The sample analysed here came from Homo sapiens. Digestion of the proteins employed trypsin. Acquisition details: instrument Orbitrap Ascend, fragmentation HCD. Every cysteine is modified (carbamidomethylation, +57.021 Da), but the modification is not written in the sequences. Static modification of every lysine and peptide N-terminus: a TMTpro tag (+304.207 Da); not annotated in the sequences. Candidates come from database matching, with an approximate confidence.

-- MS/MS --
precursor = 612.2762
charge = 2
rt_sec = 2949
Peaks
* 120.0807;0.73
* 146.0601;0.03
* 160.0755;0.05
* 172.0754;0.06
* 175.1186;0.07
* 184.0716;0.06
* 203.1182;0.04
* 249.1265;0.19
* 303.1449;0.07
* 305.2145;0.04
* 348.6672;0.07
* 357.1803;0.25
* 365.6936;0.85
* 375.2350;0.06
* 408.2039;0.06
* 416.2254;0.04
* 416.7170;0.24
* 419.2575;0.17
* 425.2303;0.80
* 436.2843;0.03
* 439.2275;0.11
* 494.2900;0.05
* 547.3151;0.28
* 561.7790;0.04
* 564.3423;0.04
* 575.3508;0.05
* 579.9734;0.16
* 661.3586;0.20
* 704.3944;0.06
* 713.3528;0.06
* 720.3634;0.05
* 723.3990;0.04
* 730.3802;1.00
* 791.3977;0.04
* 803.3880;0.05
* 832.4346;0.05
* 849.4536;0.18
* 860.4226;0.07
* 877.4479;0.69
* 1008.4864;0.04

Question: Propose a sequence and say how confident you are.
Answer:
* NQNS[Phospho]FMV [99%]

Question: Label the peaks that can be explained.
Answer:
730.3802  b4-H3PO4
120.0807  immonium F
877.4479  b5-H3PO4
547.3151  b2
661.3586  b3
249.1265  y2
419.2575  b1
305.2145  tag ion
1008.4864  b6-H3PO4

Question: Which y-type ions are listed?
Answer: y2.